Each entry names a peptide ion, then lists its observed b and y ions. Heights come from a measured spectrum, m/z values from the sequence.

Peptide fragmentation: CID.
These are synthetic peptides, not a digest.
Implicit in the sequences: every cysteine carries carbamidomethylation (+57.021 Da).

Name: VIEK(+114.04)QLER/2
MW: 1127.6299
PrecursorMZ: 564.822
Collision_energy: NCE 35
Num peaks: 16
175.119 9 y1
213.160 27 b2
304.162 33 y2
342.202 10 b3
394.225 3 y5(2+)
417.246 23 y3
458.746 62 y6(2+)
477.766 2 b7(2+)
515.288 45 y7(2+)
545.304 37 y4
584.340 16 b4
712.399 15 b5
787.442 45 y5
825.483 27 b6
916.485 100 y6
954.525 24 b7

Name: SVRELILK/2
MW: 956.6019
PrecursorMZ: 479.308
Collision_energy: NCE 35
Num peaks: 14
147.113 13 y1
260.197 23 y2
343.209 3 b3
349.713 2 b6(2+)
373.281 5 y3
386.258 2 y6(2+)
406.255 2 b7(2+)
472.251 8 b4
486.365 4 y4
585.336 13 b5
615.408 4 y5
698.420 93 b6
771.509 2 y6
811.504 100 b7

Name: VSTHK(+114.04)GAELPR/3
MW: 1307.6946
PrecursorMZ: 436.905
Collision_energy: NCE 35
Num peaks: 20
175.119 2 y1
187.108 8 b2
272.172 13 y2
293.171 1 y5(2+)
334.180 8 b5(2+)
362.690 8 b6(2+)
385.256 12 y3
398.209 17 b7(2+)
425.214 58 b4
442.751 2 y7(2+)
462.730 8 b8(2+)
511.281 7 y8(2+)
514.298 20 y4
519.272 7 b9(2+)
561.804 46 y9(2+)
567.799 4 b10(2+)
585.336 6 y5
605.320 100 y10(2+)
642.357 9 y6
884.495 2 y7

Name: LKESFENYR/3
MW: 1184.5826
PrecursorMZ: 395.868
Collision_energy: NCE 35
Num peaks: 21
169.595 1 y2(2+)
175.119 12 y1
226.616 7 y3(2+)
242.186 15 b2
291.138 6 y4(2+)
303.168 30 b5(2+)
338.182 30 y2
364.672 8 y5(2+)
367.690 62 b6(2+)
371.229 3 b3
408.188 2 y6(2+)
424.711 9 b7(2+)
452.225 100 y3
458.261 5 b4
472.709 13 y7(2+)
506.243 2 b8(2+)
536.757 74 y8(2+)
581.268 39 y4
605.329 14 b5
728.336 2 y5
734.372 6 b6

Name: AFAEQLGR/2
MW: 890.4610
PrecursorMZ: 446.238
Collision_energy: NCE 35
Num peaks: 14
175.119 2 y1
219.113 39 b2
232.140 17 y2
290.150 13 b3
337.185 11 y6(2+)
345.224 16 y3
410.719 12 y7(2+)
419.193 16 b4
473.283 22 y4
547.251 7 b5
602.326 29 y5
660.335 12 b6
673.363 100 y6
717.357 2 b7

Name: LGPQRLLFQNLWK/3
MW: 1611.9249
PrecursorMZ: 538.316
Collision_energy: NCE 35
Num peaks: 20
171.113 2 b2
333.192 14 y2
389.750 29 b7(2+)
418.227 10 y6(2+)
463.285 10 b8(2+)
527.314 7 b9(2+)
552.325 5 b5
560.319 7 y4
584.335 5 b10(2+)
609.361 5 y9(2+)
640.877 14 b11(2+)
665.409 7 b6
673.391 7 y10(2+)
688.378 14 y5
721.917 100 y11(2+)
733.917 10 b12(2+)
750.428 50 y12(2+)
778.493 7 b7
835.446 43 y6
948.530 5 y7

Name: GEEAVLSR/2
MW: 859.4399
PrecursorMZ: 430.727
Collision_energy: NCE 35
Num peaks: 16
175.119 15 y1
187.071 42 b2
237.655 2 y4(2+)
262.151 54 y2
273.174 3 y5(2+)
316.114 28 b3
337.695 28 y6(2+)
375.235 100 y3
387.151 49 b4
402.217 12 y7(2+)
474.303 57 y4
486.219 72 b5
545.341 71 y5
599.304 44 b6
674.383 68 y6
686.336 13 b7

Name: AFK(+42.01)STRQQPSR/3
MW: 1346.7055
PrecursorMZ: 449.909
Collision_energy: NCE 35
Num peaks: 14
219.113 6 b2
359.204 9 y3
367.203 3 b6(2+)
386.215 4 y6(2+)
389.218 15 b3
431.233 2 b7(2+)
436.738 7 y7(2+)
476.250 1 b4
480.254 65 y8(2+)
487.262 2 y4
495.262 7 b8(2+)
565.307 100 y9(2+)
615.321 2 y5
638.841 2 y10(2+)

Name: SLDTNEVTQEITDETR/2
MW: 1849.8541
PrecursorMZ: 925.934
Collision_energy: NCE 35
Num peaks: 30
276.167 5 y2
316.150 1 b3
405.209 12 y3
417.198 3 b4
496.238 3 y8(2+)
520.236 21 y4
531.241 2 b5
621.284 67 y5
660.284 12 b6
734.368 31 y6
759.352 18 b7
768.363 4 y13(2+)
825.876 9 y14(2+)
860.400 6 b8
863.411 43 y7
882.418 1 y15(2+)
988.458 9 b9
991.469 27 y8
1092.517 100 y9
1117.501 12 b10
1191.585 37 y10
1230.585 18 b11
1320.628 12 y11
1331.633 7 b12
1434.671 8 y12
1446.659 7 b13
1535.718 2 y13
1575.702 4 b14
1650.745 1 y14
1676.750 3 b15